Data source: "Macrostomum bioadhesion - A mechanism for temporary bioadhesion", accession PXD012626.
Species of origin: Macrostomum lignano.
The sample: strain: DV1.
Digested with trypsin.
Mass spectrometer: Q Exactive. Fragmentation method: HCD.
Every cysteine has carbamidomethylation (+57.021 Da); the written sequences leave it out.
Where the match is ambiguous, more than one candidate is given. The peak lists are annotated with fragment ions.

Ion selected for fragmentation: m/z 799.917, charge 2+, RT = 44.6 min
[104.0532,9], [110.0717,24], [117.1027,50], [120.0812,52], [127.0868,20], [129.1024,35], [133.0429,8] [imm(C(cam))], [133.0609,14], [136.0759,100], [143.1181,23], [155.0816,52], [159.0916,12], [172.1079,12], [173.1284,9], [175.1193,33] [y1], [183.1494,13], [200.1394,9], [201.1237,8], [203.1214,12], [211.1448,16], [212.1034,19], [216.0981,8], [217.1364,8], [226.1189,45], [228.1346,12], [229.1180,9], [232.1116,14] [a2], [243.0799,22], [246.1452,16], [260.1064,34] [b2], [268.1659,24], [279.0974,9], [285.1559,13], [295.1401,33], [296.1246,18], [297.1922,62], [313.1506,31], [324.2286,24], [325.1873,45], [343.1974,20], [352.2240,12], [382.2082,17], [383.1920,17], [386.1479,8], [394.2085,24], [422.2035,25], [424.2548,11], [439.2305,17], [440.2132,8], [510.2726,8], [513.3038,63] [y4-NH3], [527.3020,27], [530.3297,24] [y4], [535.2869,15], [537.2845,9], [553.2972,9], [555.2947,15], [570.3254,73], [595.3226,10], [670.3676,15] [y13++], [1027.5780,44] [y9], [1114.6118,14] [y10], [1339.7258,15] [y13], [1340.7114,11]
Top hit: VCPGASPTALDLLER, strong, 90%
PTMs: only the fixed ones
Chemical formula: C68H115N19O23S
Calculated mass: 1597.8134 Da
Intensity explained: 18%
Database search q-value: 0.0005
Neutral mass: 1597.819 Da
Residues whose order the peaks leave open: V1-C2, P3-A5, P7-D11, L12-E14